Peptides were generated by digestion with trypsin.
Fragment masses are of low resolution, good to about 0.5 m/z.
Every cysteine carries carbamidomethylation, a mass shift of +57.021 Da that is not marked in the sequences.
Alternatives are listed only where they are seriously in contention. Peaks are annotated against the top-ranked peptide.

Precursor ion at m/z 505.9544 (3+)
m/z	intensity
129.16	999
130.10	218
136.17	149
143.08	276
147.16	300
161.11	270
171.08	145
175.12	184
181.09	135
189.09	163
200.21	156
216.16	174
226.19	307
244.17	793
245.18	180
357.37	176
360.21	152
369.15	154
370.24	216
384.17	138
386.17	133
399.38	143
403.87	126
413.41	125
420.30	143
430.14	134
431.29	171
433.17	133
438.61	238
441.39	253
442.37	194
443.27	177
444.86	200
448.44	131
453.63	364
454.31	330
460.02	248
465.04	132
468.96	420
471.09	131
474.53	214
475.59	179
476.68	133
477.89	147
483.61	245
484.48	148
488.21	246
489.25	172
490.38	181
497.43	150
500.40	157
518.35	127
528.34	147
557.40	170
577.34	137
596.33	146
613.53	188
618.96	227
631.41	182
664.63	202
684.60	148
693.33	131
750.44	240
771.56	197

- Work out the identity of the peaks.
  147.16  y1 +K
244.17  y2 +P
357.37  y3 +L
613.53  y5 +QK
684.60  y6 +A
771.56  y7 +S
664.63  y12(2+)
189.09  b2 +ST
518.35  b5 +SKN
631.41  b6 +L
129.16  y1-18
226.19  y2-18
171.08  b2-18
161.11  a2
386.17  b4-18 or y7(2+)

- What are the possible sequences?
  STSKNLNSAQKLPK
P(correct): 0.99
Other contenders: none close

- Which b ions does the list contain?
  b2, b5 and b6.

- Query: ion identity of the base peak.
  m/z 129.16: y1-18, the last residue (K), charge 1+ after loss of water.

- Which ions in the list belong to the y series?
  y1, y2, y3, y5, y6, y7 and y12.